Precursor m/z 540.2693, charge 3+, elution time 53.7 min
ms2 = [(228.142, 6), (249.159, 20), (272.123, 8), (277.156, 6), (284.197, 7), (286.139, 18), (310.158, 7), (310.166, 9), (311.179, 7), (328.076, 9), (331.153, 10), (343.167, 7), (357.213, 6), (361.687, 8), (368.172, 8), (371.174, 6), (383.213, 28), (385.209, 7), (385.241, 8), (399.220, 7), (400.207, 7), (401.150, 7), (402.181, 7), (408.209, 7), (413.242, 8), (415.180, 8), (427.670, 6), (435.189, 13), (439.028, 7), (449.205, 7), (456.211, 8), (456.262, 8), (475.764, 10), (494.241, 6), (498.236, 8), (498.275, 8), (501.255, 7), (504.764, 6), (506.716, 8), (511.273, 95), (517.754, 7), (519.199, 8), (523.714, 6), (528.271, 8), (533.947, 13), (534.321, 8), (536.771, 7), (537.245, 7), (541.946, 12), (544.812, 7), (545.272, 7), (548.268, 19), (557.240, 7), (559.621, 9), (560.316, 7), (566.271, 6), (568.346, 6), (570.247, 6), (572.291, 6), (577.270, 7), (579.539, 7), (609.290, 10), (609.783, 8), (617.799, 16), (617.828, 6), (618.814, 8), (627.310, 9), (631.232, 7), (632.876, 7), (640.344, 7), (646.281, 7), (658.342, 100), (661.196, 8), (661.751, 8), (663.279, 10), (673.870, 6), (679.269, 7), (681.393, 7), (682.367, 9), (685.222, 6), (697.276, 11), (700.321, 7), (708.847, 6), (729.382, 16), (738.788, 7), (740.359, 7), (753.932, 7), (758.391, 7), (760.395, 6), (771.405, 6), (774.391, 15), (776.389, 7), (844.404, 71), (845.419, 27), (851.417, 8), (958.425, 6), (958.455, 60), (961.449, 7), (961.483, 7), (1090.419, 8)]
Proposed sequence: LGDVYINDAFGAAHR (99%)
Modifications: none | Molecular formula: C72H107N21O22 | Matched intensity: 42% | Cleavages seen: 9 of 14 | Order taken from the database: L1-D3, G11-A12, A13-R15
Interpreted peaks:
272.123	int GDV
286.139	b(3)
357.213	a(4)
383.213	y(3)
385.209	b(4)
435.189	int GDVY
494.241	y(5)-NH3
511.273	y(5)
548.268	b(5)
609.290	y(11)-NH3^2
617.799	y(11)^2
658.342	y(6)
729.382	y(7)
844.404	y(8)
958.455	y(9)
961.449	b(9)

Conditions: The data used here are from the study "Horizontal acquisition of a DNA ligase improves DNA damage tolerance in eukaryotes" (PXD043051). Species sampled: Adineta vaga. Conditions of this sample: material: whole animal soluble protein extract. The protease here was trypsin. Spectrometer: timsTOF Pro.